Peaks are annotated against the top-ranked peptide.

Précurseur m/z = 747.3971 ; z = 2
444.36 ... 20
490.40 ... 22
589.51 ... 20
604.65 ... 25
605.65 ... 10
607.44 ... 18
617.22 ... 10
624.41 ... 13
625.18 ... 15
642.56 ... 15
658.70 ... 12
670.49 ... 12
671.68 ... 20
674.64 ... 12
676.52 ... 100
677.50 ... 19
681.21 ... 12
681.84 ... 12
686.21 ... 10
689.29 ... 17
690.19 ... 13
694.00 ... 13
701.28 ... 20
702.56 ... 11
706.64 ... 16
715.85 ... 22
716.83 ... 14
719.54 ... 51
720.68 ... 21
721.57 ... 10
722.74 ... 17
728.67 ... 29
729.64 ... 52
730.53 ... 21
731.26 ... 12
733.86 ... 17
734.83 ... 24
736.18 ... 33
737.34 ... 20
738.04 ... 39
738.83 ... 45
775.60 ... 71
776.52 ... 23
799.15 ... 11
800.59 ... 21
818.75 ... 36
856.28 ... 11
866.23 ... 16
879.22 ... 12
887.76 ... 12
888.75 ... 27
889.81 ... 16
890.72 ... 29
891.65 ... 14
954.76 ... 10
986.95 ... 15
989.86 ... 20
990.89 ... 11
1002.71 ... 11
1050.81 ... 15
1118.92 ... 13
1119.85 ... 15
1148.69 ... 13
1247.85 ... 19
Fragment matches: 490.40 [y_4] | 589.51 [y_5] | 676.52 [y_6] | 677.50 [y_6 isotope] | 719.54 [b_6] | 720.68 [b_6 isotope] | 738.83 [precursor-H2O++] | 775.60 [y_7] | 776.52 [y_7 isotope] | 800.59 [b_7-H2O] | 818.75 [b_7] | 888.75 [y_8] | 889.81 [y_8 isotope] | 989.86 [y_9] | 990.89 [y_9 isotope] | 1119.85 [b_10] | 1247.85 [y_11]
Leading candidate: FVEETLVSVDSIR
How sure: secure, 99%
Runners-up: -
Modified residues: none | Molecular formula: C66H108N16O23 | Calculated monoisotopic mass: 1492.7773 Da | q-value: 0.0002

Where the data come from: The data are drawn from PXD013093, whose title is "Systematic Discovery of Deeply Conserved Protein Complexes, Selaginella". The sample was sourced from Selaginella moellendorffii. Recorded for this sample: run type: fraction series; material: green tissue; extract: native protein extract, size exclusion chromatography; fraction: SEC fraction 03. Digested with trypsin. Instrument = Orbitrap Fusion Lumos. Fragment tolerance: 0.5 m/z.